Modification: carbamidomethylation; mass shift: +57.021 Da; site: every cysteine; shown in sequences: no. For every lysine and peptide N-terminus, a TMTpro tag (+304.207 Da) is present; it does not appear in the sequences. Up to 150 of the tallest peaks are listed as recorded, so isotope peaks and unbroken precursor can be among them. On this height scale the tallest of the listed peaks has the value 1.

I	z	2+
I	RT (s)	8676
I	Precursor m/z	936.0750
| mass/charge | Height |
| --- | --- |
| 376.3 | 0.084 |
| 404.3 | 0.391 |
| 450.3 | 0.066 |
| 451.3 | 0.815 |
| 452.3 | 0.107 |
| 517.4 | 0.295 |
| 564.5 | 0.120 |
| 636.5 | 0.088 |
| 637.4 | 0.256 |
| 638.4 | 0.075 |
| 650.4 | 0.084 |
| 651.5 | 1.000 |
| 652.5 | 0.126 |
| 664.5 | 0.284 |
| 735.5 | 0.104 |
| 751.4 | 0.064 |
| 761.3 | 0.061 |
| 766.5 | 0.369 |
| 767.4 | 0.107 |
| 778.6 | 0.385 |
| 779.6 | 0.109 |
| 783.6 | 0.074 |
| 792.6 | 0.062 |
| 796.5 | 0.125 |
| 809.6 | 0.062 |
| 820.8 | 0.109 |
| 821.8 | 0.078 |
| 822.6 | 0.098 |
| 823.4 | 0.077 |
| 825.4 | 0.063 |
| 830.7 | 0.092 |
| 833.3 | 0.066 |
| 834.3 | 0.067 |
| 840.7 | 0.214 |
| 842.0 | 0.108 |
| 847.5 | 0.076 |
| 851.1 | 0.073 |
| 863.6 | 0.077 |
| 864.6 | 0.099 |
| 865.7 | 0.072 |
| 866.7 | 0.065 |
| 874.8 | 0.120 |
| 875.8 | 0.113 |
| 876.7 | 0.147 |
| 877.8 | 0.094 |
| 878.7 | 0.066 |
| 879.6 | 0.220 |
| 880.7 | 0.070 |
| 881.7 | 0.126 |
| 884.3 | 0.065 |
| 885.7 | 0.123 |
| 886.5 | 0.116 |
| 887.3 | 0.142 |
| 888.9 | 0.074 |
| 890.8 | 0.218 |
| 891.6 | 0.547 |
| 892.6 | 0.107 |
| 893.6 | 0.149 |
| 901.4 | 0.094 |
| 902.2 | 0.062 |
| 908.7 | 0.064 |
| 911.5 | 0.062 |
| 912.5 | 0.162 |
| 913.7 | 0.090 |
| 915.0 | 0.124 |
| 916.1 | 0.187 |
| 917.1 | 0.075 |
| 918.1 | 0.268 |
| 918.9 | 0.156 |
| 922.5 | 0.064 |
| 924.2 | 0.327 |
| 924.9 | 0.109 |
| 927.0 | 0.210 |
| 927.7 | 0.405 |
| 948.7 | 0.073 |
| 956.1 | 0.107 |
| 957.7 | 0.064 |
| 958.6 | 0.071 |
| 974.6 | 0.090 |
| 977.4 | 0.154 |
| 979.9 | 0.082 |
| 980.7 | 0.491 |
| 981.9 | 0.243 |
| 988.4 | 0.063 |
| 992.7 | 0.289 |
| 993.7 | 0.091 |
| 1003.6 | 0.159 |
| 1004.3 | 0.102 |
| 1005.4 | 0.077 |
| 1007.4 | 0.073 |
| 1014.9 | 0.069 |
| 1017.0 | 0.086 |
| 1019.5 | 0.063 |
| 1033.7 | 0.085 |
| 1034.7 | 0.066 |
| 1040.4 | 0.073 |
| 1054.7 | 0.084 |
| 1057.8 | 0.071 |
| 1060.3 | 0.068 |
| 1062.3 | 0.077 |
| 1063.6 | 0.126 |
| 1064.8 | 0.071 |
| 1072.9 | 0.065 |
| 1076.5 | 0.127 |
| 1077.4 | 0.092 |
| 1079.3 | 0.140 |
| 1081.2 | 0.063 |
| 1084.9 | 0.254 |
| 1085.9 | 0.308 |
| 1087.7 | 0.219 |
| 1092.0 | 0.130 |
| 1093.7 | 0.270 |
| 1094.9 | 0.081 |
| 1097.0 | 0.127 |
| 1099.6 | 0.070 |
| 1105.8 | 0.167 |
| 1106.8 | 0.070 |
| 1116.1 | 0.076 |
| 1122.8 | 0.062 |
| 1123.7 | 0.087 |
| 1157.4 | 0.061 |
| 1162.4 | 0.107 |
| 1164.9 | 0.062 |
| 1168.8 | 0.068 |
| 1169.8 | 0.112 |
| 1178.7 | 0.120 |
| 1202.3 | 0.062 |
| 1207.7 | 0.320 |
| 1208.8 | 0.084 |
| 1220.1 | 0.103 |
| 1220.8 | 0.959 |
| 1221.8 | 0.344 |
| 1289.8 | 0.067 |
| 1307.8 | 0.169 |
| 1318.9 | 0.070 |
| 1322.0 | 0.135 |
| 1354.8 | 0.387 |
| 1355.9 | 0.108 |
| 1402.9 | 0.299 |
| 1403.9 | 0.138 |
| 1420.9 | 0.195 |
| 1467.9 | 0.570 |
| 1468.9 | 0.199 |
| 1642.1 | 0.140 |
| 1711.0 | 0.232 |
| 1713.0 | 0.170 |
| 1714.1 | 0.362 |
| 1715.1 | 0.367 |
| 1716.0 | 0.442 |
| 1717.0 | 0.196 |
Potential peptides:
* VLFNITLDSIK (99%)
Modifications: only the fixed ones; Molecular formula: C75[13C]14H149N15[15N]4O23; Monoisotopic mass: 1870.1425 Da; Explained intensity: 47%; Backbone bonds with an ion: 10 of 10; Neutral mass: 1870.135 Da; Order not fixed by the main ion series: none
Marked peaks: y3 = 651.5, b8 = 1220.8, y1 = 451.3, y10 = 1467.9, b5 = 891.6, y6 = 980.7, b1 = 404.3, y9 = 1354.8, b4 = 778.6, y4 = 766.5, b8 M+1 = 1221.8, y8 = 1207.7, b10-H2O = 1402.9, b2 = 517.4, b6 = 992.7, b3 = 664.5, y7 = 1093.7, y6 M+1 = 981.9, y5 = 879.6, b7-H2O = 1087.7, p-H2O++ = 927.0, y10 M+1 = 1468.9, b10 = 1420.9, b9 = 1307.8, b7 = 1105.8, y3 M+1 = 652.5, y2 = 564.5, b4 M+1 = 779.6, y9 M+1 = 1355.9, y4 M+1 = 767.4, y1 M+1 = 452.3, b5 M+1 = 892.6, b6 M+1 = 993.7, b6-H2O = 974.6, a3 = 636.5, a1 = 376.3, y8 M+1 = 1208.8, y7 M+1 = 1094.9, a5 = 863.6, b7 M+1 = 1106.8, y5 M+1 = 880.7, b9-H2O = 1289.8

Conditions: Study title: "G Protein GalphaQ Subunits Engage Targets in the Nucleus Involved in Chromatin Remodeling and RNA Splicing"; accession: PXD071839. The sample under study is from Homo sapiens. Experimental condition: strain: HEK293A; material: cells; extract: streptavidin pulldown of biotinylated proteins; multiplexed conditions: Galphaq(Q209L)-TurboID, Galphaq(wild type)-TurboID, TurboID-CaaX control. Proteins were proteolysed with trypsin. The measurements used Orbitrap Fusion as the mass spectrometer and CID for fragmentation. Fragment m/z values are accurate only to about 0.5.